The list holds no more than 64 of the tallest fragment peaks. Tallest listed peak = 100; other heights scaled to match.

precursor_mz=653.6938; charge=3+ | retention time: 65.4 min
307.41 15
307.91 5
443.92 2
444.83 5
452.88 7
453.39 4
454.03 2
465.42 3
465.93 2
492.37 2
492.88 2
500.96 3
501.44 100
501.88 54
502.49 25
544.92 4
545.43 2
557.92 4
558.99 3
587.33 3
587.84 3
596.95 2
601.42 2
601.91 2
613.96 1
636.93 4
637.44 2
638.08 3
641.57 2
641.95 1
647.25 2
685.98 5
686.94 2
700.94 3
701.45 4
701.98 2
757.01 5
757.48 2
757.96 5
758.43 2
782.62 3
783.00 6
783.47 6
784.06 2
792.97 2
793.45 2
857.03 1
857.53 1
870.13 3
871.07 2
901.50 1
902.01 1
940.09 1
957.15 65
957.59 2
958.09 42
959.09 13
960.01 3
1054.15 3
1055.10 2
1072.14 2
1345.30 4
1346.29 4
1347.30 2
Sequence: [+229.1629]-RLDWSDSLAQLAQAR (99%)
Formula: C82[13C]4H140N25[15N]O26; Share of listed intensity explained: 49%; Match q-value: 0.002; Residues whose order the peaks leave open: R1-D3, W4-S5, A12-R15
Peak labels: b3++ 307.41, b5++ 443.92, y4 444.83, b6++ 501.44, b7++ 544.92, y5 557.92, b8++ 601.42, b9++ 636.93, y6 685.98, y6 M+1 686.94, b10++ 700.94, y7 757.01, b4-NH3 783.00, y9 957.15, y12 1345.30, y12 M+1 1346.29

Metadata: Sample origin: Homo sapiens. Experimental condition: material: lens capsule; fraction: 29% acetonitrile elution step. Enzyme used for proteolysis: trypsin. Data were collected with CID fragmentation on Orbitrap Fusion. MS2 resolution: low (0.5 m/z tolerance).